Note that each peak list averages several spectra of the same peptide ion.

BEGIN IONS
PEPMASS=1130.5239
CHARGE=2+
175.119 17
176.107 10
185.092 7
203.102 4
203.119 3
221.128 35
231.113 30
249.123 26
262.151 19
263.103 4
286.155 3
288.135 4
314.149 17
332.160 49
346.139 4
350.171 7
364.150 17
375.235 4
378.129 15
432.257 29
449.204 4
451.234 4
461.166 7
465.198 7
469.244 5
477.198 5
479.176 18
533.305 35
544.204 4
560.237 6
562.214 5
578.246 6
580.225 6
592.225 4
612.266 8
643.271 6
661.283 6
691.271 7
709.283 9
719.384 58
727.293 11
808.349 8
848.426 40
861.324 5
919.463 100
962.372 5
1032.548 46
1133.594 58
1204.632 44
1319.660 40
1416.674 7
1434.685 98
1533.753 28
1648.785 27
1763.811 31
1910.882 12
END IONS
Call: FTTFDDVDDATIAEWTGLSR 0.99
PTMs: none
Cleavages seen: 18 of 19
Ion assignments: y1 at 175.119 | y2 at 262.151 | y3 at 375.235 | y4 at 432.257 | y5 at 533.305 | y6 at 719.384 | y7 at 848.426 | y8 at 919.463 | y9 at 1032.548 | y10 at 1133.594 | y11 at 1204.632 | y12 at 1319.660 | y13 at 1434.685 | y14 at 1533.753 | y15 at 1648.785 | y16 at 1763.811 | y17 at 1910.882 | b2 at 249.123 | b3 at 350.171 | b5 at 612.266 | b6 at 727.293 | y13-H2O at 1416.674 | b2-H2O at 231.113 | b3-H2O at 332.160 | b6-H2O at 709.283 | b7-H2O at 808.349 | a2 at 221.128 | internal TT-H2O at 185.092 | internal TT at 203.102 | internal FD at 263.103 | internal WT at 288.135 | internal TFD-H2O at 346.139 | internal TFD at 364.150 | internal FDD at 378.129 | internal TTFD at 465.198 | internal FDDV at 477.198 | internal TFDD at 479.176

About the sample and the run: The sample is from Escherichia coli. Fragmentation used: HCD.